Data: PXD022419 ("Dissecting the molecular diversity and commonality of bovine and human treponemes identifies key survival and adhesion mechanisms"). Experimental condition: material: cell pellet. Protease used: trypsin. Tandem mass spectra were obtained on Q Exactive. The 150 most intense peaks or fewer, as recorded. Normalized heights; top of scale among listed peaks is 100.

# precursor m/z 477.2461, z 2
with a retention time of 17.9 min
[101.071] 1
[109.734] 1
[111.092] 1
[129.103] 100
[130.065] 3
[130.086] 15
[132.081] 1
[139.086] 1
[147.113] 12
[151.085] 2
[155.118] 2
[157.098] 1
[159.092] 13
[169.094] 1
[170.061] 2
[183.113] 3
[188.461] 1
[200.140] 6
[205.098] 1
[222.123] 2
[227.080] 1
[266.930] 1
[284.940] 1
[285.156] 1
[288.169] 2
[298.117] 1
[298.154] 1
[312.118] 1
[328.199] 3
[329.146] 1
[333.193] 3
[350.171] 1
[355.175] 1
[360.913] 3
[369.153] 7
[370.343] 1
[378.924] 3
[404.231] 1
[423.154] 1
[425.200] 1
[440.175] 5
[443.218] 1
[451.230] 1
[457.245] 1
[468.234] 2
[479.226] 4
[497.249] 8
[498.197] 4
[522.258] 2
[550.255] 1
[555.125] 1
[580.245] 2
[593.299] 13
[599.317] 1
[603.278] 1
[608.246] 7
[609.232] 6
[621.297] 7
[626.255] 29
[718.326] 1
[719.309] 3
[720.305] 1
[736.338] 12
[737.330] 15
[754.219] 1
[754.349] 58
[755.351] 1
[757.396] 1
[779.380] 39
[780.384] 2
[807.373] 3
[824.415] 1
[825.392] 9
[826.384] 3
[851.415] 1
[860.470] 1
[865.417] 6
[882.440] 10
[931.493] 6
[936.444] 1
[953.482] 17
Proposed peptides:
- AKQEAAWK, carrying a sodium ion in place of a proton (+21.982 Da) at an undetermined site, probability 90%
From protein: ABC transporter substrate-binding protein (HMPREF9195_00521, A0AA87NSU5) | Protein positions: 329-336
Ion assignments: 101.071 is Imm-Q, 129.103 is y1-H2O, 130.086 is y1-NH3, 147.113 is y1, 159.092 is Imm-W, 183.113 is b2-NH3, 200.140 is b2, 328.199 is b3, 333.193 is y2, 404.231 is y3, 451.230 is a4, 468.234 is precursor-H2O++, 479.226 is b4, 550.255 is b5, 593.299 is a6, 621.297 is b6, 736.338 is y6-H2O, 737.330 is y6-NH3, 754.349 is y6, 755.351 is y6 iso1, 779.380 is a7, 780.384 is a7 iso1, 807.373 is b7, 865.417 is y7-NH3, 882.440 is y7, 953.482 is precursor